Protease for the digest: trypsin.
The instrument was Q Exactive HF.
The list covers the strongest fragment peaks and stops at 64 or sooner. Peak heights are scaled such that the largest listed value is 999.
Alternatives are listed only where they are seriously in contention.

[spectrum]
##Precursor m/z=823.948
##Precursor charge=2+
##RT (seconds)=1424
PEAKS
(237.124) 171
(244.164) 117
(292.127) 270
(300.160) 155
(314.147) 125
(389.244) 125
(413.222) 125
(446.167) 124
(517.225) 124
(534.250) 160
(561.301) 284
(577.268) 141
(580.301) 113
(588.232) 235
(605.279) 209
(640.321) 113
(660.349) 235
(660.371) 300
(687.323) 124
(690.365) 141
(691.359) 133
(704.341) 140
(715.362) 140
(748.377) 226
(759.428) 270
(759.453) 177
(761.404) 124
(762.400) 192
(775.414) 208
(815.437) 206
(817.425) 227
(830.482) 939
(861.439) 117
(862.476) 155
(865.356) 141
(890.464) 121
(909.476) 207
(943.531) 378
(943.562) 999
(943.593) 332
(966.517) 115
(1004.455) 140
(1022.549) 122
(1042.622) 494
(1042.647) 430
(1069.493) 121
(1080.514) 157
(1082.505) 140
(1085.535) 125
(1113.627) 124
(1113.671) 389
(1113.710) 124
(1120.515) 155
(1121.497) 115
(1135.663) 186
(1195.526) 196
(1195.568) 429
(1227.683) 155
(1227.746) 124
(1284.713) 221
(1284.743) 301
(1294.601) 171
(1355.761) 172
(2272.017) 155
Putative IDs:
1. GYAAGNAVIALVGDLSR (confidence 98%)
Modifications: none
Chemical formula: C72H119N21O23
Theoretical neutral mass: 1645.8788 Da
Matched intensity: 38%
Backbone bonds with an ion: 8 of 16
Neutral mass: 1645.881 Da
Ions assigned: 292.127 = b3, 314.147 = internal AAGN, 588.232 = b7-NH3, 605.279 = b7, 687.323 = b8-NH3, 704.341 = b8, 759.428 = y7, 815.437 = precursor-NH3^2, 817.425 = b9, 830.482 = y8, 943.562 = y9, 1042.622 = y10, 1113.671 = y11, 1227.683 = y12, 1284.713 = y13, 1355.761 = y14